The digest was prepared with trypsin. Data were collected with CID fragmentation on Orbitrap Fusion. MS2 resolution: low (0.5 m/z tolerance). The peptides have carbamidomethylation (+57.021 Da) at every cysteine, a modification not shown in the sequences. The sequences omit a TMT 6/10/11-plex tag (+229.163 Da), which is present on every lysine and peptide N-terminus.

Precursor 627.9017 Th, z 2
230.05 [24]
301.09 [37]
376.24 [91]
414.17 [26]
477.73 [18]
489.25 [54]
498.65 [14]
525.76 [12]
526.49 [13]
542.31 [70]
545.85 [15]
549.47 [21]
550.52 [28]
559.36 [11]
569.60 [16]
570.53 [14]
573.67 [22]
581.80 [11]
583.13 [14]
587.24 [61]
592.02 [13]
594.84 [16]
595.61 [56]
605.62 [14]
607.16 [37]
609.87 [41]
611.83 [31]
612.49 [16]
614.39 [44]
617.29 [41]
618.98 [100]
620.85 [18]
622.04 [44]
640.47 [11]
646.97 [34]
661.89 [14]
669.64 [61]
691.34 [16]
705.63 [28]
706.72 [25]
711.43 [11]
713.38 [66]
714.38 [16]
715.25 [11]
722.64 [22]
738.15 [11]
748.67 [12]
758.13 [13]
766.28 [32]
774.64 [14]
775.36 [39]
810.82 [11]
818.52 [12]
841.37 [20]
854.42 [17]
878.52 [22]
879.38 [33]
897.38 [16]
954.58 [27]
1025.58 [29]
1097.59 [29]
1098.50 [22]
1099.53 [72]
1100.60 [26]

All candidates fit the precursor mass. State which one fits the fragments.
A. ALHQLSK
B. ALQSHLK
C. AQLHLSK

Candidate B.

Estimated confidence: 0.90
Matched peaks: 376.24 y1 +K; 489.25 y2 +L; 713.38 y4 +SH; 841.37 y5 +Q; 954.58 y6 +L; 477.73 y6 2+; 301.09 b1 +A; 414.17 b2 +L; 542.31 b3 +Q; 766.28 b5 +SH; 879.38 b6 +L; 618.98 parent-H2O 2+; 714.38 y4 13C